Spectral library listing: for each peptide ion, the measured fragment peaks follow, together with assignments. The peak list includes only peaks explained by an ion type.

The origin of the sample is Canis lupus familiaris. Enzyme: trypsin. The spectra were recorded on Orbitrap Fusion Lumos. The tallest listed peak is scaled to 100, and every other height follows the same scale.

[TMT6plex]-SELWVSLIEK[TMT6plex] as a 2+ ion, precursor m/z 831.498
159.091 Th, 5 (imm(W))
230.170 Th, 100 (intact tag)
289.206 Th, 9 (a1)
317.203 Th, 18 (b1)
376.276 Th, 68 (y1)
418.250 Th, 23 (a2)
446.245 Th, 98 (b2)
505.319 Th, 54 (y2)
531.336 Th, 23 (a3)
559.330 Th, 95 (b3)
618.403 Th, 41 (y3)
717.414 Th, 39 (a4)
727.404 Th, 7 (b4-H2O)
731.486 Th, 16 (y4)
745.409 Th, 83 (b4)
816.484 Th, 11 (a5)
818.520 Th, 74 (y5)
822.490 Th, 16 (precursor-H2O^2)
844.478 Th, 59 (b5)
913.500 Th, 23 (b6-H2O)
917.589 Th, 43 (y6)
931.510 Th, 60 (b6)
1026.584 Th, 25 (b7-H2O)
1044.595 Th, 24 (b7)
1103.669 Th, 35 (y7)
1157.680 Th, 18 (b8)
1216.752 Th, 12 (y8)
1286.717 Th, 15 (b9)
1345.794 Th, 14 (y9)
Estimated confidence: firm